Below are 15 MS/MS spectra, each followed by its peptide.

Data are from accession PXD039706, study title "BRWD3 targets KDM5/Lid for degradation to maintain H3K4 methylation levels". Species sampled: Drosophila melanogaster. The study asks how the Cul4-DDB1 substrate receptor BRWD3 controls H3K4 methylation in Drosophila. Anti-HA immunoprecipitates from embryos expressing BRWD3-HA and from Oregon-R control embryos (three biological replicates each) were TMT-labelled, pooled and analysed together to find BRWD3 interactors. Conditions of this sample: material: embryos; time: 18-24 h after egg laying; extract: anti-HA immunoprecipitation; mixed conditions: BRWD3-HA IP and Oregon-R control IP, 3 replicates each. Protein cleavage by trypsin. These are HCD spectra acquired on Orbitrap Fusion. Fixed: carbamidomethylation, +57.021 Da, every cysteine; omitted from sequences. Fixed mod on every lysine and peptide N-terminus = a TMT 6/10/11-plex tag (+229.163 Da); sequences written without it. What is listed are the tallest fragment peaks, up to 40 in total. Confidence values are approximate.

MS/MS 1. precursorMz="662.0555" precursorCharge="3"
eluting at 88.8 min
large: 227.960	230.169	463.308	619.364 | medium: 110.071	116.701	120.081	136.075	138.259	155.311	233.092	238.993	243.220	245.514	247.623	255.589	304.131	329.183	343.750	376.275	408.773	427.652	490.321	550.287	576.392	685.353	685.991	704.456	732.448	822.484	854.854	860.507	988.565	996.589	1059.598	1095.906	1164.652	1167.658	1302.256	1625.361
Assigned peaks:
376.28,y1 +K
463.31,y2 +S
576.39,y3 +L
996.59,y7
490.32,b2 +FI
619.36,b3 +E
732.45,b4 +I
860.51,b5 +Q
988.57,b6 +Q
1059.60,b7 +A
704.46,a4
120.08,immonium F
136.08,immonium Y
230.17,cleaved tag
Sequence: FIEIQQAYSVLSK
Certainty: almost certain, 99%
Next best: none
PTMs: only the fixed ones
Intensity explained: 60%

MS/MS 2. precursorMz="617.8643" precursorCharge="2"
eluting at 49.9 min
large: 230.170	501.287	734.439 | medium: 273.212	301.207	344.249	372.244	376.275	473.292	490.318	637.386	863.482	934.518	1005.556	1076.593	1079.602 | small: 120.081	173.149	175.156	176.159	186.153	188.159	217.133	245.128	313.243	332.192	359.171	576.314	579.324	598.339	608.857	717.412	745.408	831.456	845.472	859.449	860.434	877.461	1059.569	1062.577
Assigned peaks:
376.28,y1 +K
490.32,y2 +N
637.39,y3 +F
734.44,y4 +P
863.48,y5 +E
934.52,y6 +A
301.21,b1 +A
372.24,b2 +A
501.29,b3 +E
598.34,b4 +P
745.41,b5 +F
859.45,b6 +N
717.41,y4-NH3
845.47,y5-H2O
273.21,a1
344.25,a2
473.29,a3
831.46,a6
608.86,prec-H2O++
217.13,internal PF-CO
245.13,internal PF
359.17,internal PFN
120.08,immonium F
230.17,cleaved tag
Sequence: AAEPFNK
Certainty: almost certain, 99%
Next best: none
PTMs: only the fixed ones
Intensity explained: 79%

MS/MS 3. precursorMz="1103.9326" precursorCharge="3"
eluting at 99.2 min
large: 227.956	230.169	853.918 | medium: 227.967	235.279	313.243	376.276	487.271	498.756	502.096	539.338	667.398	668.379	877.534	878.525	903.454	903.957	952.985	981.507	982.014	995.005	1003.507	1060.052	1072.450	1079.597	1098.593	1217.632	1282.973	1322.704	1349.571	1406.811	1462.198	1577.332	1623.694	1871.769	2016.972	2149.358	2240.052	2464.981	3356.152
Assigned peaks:
376.28,y1 +K
539.34,y2 +Y
667.40,y3 +Q
877.53,y5 +PL
487.27,b3 +AGE
1349.57,b10
853.92,b11++ +K
903.45,b12++ +V
952.99,b13++ +V
1003.51,b14++ +T
1060.05,b15++ +I
995.01,b14-NH3++
230.17,cleaved tag
903.96,b12++ isotope
Sequence: AGECTEEEVDKVVTIISNPLQYK
Certainty: almost certain, 99%
Next best: none
PTMs: only the fixed ones
Intensity explained: 49%

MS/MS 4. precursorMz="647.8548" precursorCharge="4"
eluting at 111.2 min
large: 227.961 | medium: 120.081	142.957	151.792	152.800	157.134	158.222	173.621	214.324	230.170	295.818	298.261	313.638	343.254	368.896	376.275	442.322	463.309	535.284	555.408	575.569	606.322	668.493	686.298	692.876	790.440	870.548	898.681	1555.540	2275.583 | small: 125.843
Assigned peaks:
535.28,y5
606.32,y6 +A
790.44,y8 +AI
343.25,b1 +L
442.32,b2 +V
555.41,b3 +L
668.49,b4 +I
870.55,b6 +SD
230.17,cleaved tag
Sequence: LVLISDEAENALDSVAIAATSTR
Certainty: highly likely, 90%
Next best: none
PTMs: only the fixed ones
Intensity explained: 35%

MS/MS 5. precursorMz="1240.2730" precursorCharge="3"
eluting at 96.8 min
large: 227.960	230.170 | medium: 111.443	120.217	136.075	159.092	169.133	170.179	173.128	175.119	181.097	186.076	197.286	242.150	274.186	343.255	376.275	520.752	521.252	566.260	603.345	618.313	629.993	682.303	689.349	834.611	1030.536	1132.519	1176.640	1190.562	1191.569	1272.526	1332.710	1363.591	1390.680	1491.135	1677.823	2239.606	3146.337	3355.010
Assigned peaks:
175.12,y1 +R
274.19,y2 +V
603.35,y5 +TVE
1030.54,y9
1190.56,y10 +C
1390.68,y12 +SL
343.26,b1 +L
618.31,b3 +CD
689.35,b4 +A
1363.59,b10
242.15,internal AAV
230.17,cleaved tag
1191.57,y10 isotope
Sequence: LCDAPANCMTPTIVAQAAVDSLCPCGITVEVR
Certainty: highly likely, 90%
Next best: none
PTMs: only the fixed ones
Intensity explained: 39%

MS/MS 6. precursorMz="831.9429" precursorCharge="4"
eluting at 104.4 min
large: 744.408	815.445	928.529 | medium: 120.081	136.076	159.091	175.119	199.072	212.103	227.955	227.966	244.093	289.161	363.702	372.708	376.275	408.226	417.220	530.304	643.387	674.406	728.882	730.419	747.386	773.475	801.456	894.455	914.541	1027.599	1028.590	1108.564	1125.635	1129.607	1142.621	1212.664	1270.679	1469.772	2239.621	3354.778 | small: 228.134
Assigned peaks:
175.12,y1 +R
289.16,y2 +N
417.22,y3 +Q
530.30,y4 +L
643.39,y5 +L
730.42,y6 +S
801.46,y7 +A
914.54,y8 +L
1028.59,y9 +N
1125.64,y10 +P
1212.66,y11 +S
744.41,b5
815.45,b6 +A
928.53,b7 +L
1027.60,b8 +V
1142.62,b9 +D
1270.68,b10 +Q
212.10,internal PN
228.13,internal NL
244.09,internal DQ
159.09,immonium W
Sequence: LEGSQALVDQWSEALGAQSPNLASLLQNR
Certainty: almost certain, 99%
Next best: none
PTMs: only the fixed ones
Intensity explained: 65%

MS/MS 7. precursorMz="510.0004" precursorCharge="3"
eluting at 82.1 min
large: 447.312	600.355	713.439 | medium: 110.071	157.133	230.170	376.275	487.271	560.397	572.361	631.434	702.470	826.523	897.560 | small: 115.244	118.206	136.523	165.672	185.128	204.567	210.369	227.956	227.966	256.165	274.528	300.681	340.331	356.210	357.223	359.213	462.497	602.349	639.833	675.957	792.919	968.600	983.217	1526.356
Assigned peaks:
376.28,y1 +K
447.31,y2 +A
560.40,y3 +I
631.43,y4 +A
702.47,y5 +A
359.21,b1 +E
487.27,b2 +Q
600.36,b3 +L
713.44,b4 +L
826.52,b5 +I
897.56,b6 +A
968.60,b7 +A
572.36,a3
157.13,internal IA-CO
185.13,internal IA
256.17,internal IAA
230.17,cleaved tag
Sequence: EQLLIAAIAK
Certainty: almost certain, 99%
Next best: none
PTMs: only the fixed ones
Intensity explained: 84%

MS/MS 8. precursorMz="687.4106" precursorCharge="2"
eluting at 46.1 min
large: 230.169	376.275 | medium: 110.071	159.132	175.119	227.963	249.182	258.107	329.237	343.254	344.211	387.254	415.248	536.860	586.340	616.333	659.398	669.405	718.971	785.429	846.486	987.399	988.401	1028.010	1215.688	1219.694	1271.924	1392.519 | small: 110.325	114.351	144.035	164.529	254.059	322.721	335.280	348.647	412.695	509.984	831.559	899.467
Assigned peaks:
376.28,y1 +K
846.49,y5
344.21,b1 +N
415.25,b2 +A
785.43,b5 +LEQ
899.47,b6 +N
387.25,a2
230.17,cleaved tag
Sequence: NALEQNVK
Certainty: almost certain, 99%
Next best: none
PTMs: only the fixed ones
Intensity explained: 35%

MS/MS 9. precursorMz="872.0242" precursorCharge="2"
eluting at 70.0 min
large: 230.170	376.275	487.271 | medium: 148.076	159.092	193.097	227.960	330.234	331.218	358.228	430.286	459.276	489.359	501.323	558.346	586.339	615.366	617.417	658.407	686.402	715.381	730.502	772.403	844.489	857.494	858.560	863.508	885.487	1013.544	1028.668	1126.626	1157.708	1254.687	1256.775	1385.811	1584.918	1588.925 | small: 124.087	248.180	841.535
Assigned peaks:
376.28,y1 +K
489.36,y2 +L
617.42,y3 +Q
730.50,y4 +L
858.56,y5 +Q
1028.67,y7 +GL
1157.71,y8 +E
1256.78,y9 +V
1385.81,y10 +E
358.23,b1 +Q
487.27,b2 +E
586.34,b3 +V
715.38,b4 +E
772.40,b5 +G
885.49,b6 +L
1013.54,b7 +Q
1126.63,b8 +L
1254.69,b9 +Q
841.54,y5-NH3
330.23,a1
459.28,a2
558.35,a3
857.49,a6
863.51,prec-NH3++
230.17,cleaved tag
Sequence: QEVEGLQLQLK
Certainty: almost certain, 99%
Next best: none
PTMs: only the fixed ones
Intensity explained: 69%

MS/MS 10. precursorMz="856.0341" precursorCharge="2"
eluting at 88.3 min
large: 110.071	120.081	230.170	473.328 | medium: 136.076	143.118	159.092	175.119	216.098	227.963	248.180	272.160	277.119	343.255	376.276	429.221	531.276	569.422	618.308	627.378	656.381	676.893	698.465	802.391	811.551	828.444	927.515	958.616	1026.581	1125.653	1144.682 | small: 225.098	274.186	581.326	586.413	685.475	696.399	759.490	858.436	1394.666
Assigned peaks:
376.28,y1 +K
473.33,y2 +P
586.41,y3 +L
685.48,y4 +V
531.28,b2 +WD
618.31,b3 +S
828.44,b5 +PL
927.52,b6 +V
1026.58,b7 +V
1125.65,b8 +V
159.09,immonium W
230.17,cleaved tag
Sequence: WDSPLVVVLPK
Certainty: almost certain, 99%
Next best: none
PTMs: only the fixed ones
Intensity explained: 41%

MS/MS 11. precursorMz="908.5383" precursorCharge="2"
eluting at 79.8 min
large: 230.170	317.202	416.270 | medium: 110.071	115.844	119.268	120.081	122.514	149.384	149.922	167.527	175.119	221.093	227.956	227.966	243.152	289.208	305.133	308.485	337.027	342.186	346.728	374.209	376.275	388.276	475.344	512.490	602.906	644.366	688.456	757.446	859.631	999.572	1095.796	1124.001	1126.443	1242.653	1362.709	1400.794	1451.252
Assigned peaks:
376.28,y1 +K
475.34,y2 +V
688.46,y4 +NV
1400.79,y10
317.20,b1 +S
416.27,b2 +V
644.37,b4 +PM
757.45,b5 +L
999.57,b7 +LE
1242.65,b9 +EN
289.21,a1
388.28,a2
342.19,internal PML
230.17,cleaved tag
Sequence: SVPMLLEENVVK
Certainty: almost certain, 99%
Next best: none
PTMs: only the fixed ones
Intensity explained: 52%

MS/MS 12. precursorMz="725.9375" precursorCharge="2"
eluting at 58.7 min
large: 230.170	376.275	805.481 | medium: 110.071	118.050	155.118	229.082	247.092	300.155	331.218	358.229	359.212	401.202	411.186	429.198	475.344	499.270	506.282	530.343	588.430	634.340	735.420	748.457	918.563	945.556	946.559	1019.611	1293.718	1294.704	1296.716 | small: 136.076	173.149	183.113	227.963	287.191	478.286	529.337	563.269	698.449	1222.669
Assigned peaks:
376.28,y1 +K
358.23,b1 +Q
136.08,immonium Y
230.17,cleaved tag
Sequence: QLEQIYAK
Certainty: highly likely, 90%
Next best: none
PTMs: only the fixed ones
Intensity explained: 22%

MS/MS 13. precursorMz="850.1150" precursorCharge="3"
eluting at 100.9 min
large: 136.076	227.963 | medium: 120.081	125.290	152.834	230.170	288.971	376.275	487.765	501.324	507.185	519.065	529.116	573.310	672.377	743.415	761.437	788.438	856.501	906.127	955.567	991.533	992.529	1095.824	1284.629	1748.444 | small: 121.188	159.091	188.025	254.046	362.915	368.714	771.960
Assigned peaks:
573.31,y5
672.38,y6 +V
743.42,y7 +A
856.50,y8 +I
955.57,y9 +V
501.32,b3 +ALS
761.44,b5 +PY
991.53,b7 +TE
120.08,immonium F
136.08,immonium Y
230.17,cleaved tag
992.53,b7 isotope
Sequence: ALSPYTEYEFYVIAVNNIGR
Certainty: highly likely, 90%
Next best: none
PTMs: only the fixed ones
Intensity explained: 53%

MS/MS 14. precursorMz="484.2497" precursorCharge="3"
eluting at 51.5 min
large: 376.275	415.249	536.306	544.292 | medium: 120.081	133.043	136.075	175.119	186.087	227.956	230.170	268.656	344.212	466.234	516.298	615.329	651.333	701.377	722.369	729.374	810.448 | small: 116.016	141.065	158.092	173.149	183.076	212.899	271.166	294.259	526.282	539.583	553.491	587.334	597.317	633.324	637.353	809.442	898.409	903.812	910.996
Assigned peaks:
376.28,y1 +K
536.31,y2 +C
268.66,y2++
651.33,y3 +D
722.37,y4 +A
344.21,b1 +N
415.25,b2 +A
544.29,b3 +E
615.33,b4 +A
729.37,b5 +N
633.32,y3-H2O
526.28,b3-H2O
597.32,b4-H2O
898.41,b7-NH3
516.30,a3
587.33,a4
701.38,a5
158.09,internal AN-CO
186.09,internal AN
133.04,immonium C(cam)
230.17,cleaved tag
Sequence: NAEANADCK
Certainty: almost certain, 99%
Next best: none
PTMs: only the fixed ones
Intensity explained: 79%

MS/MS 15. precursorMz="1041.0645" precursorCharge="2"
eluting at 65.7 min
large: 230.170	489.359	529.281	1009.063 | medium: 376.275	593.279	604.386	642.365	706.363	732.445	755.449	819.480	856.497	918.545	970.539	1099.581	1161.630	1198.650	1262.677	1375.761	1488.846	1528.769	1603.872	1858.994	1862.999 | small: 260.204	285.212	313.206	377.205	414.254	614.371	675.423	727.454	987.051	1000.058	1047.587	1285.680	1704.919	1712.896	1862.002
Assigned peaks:
376.28,y1 +K
489.36,y2 +L
604.39,y3 +D
675.42,y4 +A
732.45,y5 +G
819.48,y6 +S
918.55,y7 +V
1047.59,y8 +E
1161.63,y9 +N
1262.68,y10 +T
1375.76,y11 +I
1488.85,y12 +I
1603.87,y13 +D
1704.92,y14 +T
377.21,b1 +M[+15.9949]
593.28,b3 +TD
706.36,b4 +I
414.25,b2-CH4SO
529.28,b3-CH4SO
642.37,b4-CH4SO
755.45,b5-CH4SO
856.50,b6-CH4SO
970.54,b7-CH4SO
1099.58,b8-CH4SO
1198.65,b9-CH4SO
1285.68,b10-CH4SO
1528.77,b13-CH4SO
1009.06,prec-CH4SO++
230.17,cleaved tag
Sequence: M[+15.9949]TDIITNEVSGADLK
Certainty: almost certain, 99%
Next best: none
PTMs: oxidation on M1
Intensity explained: 90%